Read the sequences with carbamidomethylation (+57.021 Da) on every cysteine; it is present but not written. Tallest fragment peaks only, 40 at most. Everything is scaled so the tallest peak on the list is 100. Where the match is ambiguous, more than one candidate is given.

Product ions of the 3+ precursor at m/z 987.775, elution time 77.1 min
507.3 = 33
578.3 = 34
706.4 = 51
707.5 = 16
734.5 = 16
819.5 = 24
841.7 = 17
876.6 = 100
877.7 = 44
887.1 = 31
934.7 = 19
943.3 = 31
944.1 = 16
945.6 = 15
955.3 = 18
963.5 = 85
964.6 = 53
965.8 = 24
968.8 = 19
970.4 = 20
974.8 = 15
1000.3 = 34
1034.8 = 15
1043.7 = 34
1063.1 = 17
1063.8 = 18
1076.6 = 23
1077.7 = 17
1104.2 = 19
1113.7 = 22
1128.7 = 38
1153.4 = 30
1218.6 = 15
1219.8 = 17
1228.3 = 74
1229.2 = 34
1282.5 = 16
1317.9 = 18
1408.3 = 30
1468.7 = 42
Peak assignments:
mz,ion
507.3,y4
578.3,y5
706.4,y6
819.5,y7
876.6,y8
963.5,y9
1076.6,y10
1317.9,y23^2+
734.5,b6
1282.5,b10
1468.7,b12
887.1,b15^2+
943.3,b16^2+
1000.3,b17^2+
1043.7,b18^2+
1128.7,b20^2+
1228.3,b22^2+
1408.3,b25^2+
945.6,y9-H2O
934.7,b16-H2O^2+
1034.8,b18-H2O^2+
1063.1,b19-H2O^2+
707.5,y6 M+1
877.7,y8 M+1
964.6,y9 M+1
1077.7,y10 M+1
Possible sequences:
1) DLVDQYQQYEDASCGLLSGLQACEAK [strong]
Modifications: only the fixed ones
Formula: C124H193N33O47S2
Monoisotopic mass: 2960.3168 Da
Intensity explained: 76%
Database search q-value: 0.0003
Source protein: Dystonin (Dst, Q91ZU6)
Location: 3972-3997
Organism: Mus musculus

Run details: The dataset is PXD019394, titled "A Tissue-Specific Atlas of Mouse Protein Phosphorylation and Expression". The origin of the sample is Mus musculus. Part of a tissue atlas of mouse protein expression and phosphorylation across nine tissues. These runs hold brain protein expression profiled by GeLC-MS, with 12 gel slices, and testis phosphoproteome profiled by SCX fractionation and IMAC enrichment, with 12 fractions each injected twice. The sample: run type: fraction series; material: brain; extract: whole proteome, in-gel tryptic digest; fraction: 1. Digested with trypsin. The spectra come from LTQ Orbitrap, and fragmentation was by CID. Expect fragment mass errors of up to 0.5 m/z.